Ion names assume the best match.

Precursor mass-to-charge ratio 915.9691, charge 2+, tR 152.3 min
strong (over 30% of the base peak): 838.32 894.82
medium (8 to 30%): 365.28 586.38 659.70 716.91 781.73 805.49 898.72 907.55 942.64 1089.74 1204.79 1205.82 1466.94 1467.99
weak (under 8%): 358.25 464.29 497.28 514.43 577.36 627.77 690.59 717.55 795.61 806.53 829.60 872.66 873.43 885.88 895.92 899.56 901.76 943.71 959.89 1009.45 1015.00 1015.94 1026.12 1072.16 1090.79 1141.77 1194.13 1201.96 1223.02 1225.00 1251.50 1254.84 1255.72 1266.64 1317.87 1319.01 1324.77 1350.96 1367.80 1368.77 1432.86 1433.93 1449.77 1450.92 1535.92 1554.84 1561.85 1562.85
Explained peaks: 365.28 (y3) | 464.29 (y4) | 577.36 (y5) | 690.59 (y6) | 805.49 (y7) | 942.64 (y8) | 1089.74 (y9) | 1204.79 (y10) | 1317.87 (y11) | 659.70 (y11^2) | 1432.86 (y12) | 716.91 (y12^2) | 1561.85 (y13) | 781.73 (y13^2) | 838.32 (y14^2) | 514.43 (b4) | 1141.77 (b9) | 1254.84 (b10) | 1367.80 (b11) | 1466.94 (b12) | 1535.92 (b13-H2O) | 806.53 (y7 isotope) | 943.71 (y8 isotope) | 1090.79 (y9 isotope) | 1205.82 (y10 isotope) | 1255.72 (b10 isotope) | 1319.01 (y11 isotope) | 1368.77 (b11 isotope) | 1433.93 (y12 isotope) | 1467.99 (b12 isotope) | 1562.85 (y13 isotope)
Top hit: (carb)-ILEDLDFHDIIVSMK
P(correct): 0.80
Measured neutral mass: 1829.924 Da

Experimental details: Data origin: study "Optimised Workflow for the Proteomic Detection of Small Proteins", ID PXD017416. The sample derives from Bacillus subtilis subsp. subtilis str. 168. The sample: strain: 168 trp+; material: cells; extract: Lys-C digest; method: LTQ Orbitrap Elite, CID. Fragmented by CID. The fragment scans are low resolution (about ±0.5 m/z).